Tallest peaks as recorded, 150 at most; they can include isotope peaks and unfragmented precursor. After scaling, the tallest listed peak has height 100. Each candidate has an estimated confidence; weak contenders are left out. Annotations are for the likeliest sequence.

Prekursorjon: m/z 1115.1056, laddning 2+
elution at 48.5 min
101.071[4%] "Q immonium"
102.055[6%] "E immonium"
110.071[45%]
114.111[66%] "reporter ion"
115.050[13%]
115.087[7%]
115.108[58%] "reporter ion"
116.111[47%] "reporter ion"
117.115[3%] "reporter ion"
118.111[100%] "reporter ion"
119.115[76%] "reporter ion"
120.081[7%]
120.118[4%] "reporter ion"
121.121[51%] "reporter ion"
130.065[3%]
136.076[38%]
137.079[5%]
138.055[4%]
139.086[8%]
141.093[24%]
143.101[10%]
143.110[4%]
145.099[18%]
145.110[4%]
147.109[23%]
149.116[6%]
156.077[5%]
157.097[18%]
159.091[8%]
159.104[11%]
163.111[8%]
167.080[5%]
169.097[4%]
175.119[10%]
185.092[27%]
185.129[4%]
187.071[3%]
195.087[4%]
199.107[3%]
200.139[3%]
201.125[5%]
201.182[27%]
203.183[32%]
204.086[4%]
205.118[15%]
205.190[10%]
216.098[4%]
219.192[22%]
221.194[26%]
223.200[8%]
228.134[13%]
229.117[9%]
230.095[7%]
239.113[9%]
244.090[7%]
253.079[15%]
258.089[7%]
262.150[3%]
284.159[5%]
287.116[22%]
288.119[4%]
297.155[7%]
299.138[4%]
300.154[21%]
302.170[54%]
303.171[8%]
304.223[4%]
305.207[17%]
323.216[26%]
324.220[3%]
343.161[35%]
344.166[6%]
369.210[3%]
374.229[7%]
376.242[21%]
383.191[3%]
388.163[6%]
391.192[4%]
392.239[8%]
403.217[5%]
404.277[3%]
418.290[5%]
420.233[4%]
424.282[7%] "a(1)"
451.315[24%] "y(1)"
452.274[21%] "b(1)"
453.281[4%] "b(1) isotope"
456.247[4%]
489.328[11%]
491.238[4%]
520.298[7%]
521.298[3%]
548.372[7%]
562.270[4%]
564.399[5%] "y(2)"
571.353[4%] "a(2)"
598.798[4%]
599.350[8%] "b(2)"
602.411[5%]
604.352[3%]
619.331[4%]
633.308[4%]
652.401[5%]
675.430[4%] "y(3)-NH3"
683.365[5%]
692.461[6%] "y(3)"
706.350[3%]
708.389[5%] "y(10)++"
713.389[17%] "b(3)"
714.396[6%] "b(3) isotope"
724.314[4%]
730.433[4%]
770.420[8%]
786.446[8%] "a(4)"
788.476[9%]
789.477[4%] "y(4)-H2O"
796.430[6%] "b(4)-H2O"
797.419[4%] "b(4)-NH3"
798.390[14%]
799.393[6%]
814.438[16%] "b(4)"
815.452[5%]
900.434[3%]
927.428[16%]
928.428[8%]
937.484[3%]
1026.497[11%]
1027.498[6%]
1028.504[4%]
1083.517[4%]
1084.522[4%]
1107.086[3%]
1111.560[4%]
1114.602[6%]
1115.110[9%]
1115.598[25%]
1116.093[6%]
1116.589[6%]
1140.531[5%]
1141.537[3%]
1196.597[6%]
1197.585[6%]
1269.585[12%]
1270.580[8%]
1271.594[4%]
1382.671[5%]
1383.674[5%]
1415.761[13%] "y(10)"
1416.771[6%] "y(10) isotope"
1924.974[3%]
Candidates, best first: {"[iTRAQ8plex]-FFNTPPGLDEDQLK[iTRAQ8plex]": "strong"}
Mods: an iTRAQ 8-plex tag on the N-terminus and an iTRAQ 8-plex tag on K14 | Molecular formula: C88[13C]14H157N23[15N]2O30 | Theoretical neutral mass: 2228.1939 Da | Intensity explained: 34% | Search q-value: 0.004 | Protein match: Heterogeneous nuclear ribonucleoprotein L (C7M84_017022, A0A3R7PFQ9) | Organism: Penaeus vannamei | Stretches of unproven order: P5-D11

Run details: The sample derives from Penaeus vannamei. Conditions of this sample: material: hepatopancreas; treatment: white spot syndrome virus infection; time: 12 h post infection. The enzyme used for digestion was trypsin. Acquisition was done on Q Exactive HF.